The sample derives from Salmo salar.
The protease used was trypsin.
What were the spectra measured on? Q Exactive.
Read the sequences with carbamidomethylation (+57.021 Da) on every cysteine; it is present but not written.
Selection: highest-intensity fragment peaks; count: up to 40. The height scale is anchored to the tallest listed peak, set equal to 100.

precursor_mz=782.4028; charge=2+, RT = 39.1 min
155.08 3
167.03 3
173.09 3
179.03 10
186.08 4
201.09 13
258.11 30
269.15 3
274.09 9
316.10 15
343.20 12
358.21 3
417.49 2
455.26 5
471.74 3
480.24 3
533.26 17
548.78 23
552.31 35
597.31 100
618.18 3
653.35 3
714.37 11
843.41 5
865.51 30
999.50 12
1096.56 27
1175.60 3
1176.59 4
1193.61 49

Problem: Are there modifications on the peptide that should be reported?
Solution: No, nothing to report.

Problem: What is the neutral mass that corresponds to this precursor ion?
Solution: 1562.791 Da, found by subtracting 1.00728 from the m/z and multiplying the difference by 2.

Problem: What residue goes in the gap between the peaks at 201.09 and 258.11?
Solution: Gap: 57.02 | Match: glycine (G) | Residue mass: 57.02

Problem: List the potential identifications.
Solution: AEGLPPGVEGCPRPK
Match probability: 99%

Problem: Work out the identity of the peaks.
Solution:
int PG: 155.08
a(2): 173.09
b(2): 201.09
b(3): 258.11
y(8)²⁺: 471.74
int PPGVE: 480.24
y(10)²⁺: 548.78
y(11)²⁺: 597.31
y(6): 714.37
y(7): 843.41
y(9): 999.50
y(10): 1096.56
y(11)-H2O: 1175.60
y(11)-NH3: 1176.59
y(11): 1193.61

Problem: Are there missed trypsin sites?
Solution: Missed cleavages: none.

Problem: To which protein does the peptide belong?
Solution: Complement component C6 (CO6, C0H9G0), residues 638 to 652.

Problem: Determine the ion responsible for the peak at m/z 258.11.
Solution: m/z 258.11 is b(3): the first 3 residues (AEG), charge 1+.